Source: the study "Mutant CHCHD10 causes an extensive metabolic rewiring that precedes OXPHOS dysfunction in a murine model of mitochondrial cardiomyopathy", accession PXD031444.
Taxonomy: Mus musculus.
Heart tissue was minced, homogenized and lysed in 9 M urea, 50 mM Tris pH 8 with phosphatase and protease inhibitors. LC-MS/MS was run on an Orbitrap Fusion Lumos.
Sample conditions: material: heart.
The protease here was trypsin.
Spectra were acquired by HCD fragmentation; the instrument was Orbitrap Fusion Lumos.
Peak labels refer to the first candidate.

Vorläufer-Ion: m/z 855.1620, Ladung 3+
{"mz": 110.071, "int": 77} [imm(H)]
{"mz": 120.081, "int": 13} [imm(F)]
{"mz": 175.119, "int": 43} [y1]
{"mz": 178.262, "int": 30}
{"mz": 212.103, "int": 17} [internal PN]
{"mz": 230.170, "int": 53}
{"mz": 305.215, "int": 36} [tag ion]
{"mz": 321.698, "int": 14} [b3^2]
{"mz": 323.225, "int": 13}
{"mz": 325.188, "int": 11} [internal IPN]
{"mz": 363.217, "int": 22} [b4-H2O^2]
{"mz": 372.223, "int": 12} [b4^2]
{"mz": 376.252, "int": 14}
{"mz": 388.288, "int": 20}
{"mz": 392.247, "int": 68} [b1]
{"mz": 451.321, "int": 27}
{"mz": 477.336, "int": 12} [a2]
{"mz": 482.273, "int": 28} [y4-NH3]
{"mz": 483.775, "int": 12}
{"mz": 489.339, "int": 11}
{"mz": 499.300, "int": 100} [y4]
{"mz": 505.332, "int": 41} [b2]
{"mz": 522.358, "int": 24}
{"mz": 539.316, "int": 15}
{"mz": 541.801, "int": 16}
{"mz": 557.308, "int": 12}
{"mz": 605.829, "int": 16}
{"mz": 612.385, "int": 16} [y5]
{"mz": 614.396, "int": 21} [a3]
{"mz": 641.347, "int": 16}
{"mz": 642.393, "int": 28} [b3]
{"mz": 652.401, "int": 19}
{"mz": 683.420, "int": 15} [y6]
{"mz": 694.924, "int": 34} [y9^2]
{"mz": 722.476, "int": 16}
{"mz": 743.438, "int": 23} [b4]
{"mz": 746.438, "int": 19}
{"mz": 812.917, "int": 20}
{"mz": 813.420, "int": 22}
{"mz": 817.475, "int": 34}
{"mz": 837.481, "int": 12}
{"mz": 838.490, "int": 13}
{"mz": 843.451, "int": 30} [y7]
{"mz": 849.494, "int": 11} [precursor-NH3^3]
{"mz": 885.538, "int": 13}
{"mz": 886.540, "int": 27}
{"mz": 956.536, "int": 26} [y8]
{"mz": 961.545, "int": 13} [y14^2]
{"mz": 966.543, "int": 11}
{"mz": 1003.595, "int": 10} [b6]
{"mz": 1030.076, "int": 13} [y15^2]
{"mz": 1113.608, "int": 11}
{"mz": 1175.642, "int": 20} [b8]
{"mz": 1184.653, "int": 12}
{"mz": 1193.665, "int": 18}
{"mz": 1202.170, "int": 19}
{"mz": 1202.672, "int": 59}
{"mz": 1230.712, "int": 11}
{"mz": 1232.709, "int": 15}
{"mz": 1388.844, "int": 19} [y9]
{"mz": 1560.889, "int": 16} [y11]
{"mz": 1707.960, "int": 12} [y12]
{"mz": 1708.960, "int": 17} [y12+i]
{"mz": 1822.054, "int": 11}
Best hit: [TMTpro]-SLHTLFGDK[TMTpro]LC[Carbamidomethyl]AIPNLR
ID confidence: confident, 99%
Molecular formula: C103[13C]14H193N27[15N]4O30S | Precursor mass error: +1.6 ppm | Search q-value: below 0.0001 | Protein match: Albumin (Alb, P07724) | Order not shown by the fragments: G7-D8, P14-L16
Further peaks fit a co-eluting peptide: [TMTpro]-SFIGQQFAVGSHIYSIAK[TMTpro] (3+, m/z 854.49): y1 451.321, y2 522.358, b2 539.316, b3 652.401, y4 722.476, b5 837.481, y5 885.538